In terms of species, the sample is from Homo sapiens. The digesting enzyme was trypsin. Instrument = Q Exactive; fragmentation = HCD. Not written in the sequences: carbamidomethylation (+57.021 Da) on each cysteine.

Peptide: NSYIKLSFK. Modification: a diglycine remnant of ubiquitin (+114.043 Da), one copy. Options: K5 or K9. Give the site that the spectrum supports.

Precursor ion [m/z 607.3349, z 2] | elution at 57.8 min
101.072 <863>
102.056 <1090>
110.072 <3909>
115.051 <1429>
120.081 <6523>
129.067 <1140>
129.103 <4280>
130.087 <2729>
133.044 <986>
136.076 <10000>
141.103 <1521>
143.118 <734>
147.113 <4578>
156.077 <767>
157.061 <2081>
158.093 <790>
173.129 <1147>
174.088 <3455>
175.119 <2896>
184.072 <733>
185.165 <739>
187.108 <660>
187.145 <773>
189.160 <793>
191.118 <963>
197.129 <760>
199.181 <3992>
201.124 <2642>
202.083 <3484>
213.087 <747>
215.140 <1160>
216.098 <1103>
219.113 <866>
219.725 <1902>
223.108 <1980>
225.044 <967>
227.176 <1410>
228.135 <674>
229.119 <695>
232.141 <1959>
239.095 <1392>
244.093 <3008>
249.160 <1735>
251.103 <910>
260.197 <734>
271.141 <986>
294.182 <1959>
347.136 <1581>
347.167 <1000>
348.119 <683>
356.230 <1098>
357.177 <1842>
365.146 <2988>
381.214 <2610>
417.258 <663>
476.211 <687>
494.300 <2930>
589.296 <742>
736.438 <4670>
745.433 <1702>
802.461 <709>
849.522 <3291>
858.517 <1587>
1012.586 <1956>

The ions y1+ at 147.113, y3+ at 381.214 and y4+ at 494.300 fit K5 and not K9. The location is K5: NSYIK[GG]LSFK.

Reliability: 99%
Annotation:
120.081 Imm-F
129.103 y1-H2O+
130.087 y1-NH3+
136.076 Imm-Y
147.113 y1+
173.129 internal LS-CO
174.088 a2+
184.072 b2-H2O+
201.124 internal LS
202.083 b2+
223.108 internal SY-CO
251.103 internal SY
294.182 y2+
347.136 b3-H2O+
348.119 b3-NH3+
356.230 internal IK[GG]
365.146 b3+
381.214 y3+
494.300 y4+
736.438 y5+
849.522 y6+
1012.586 y7+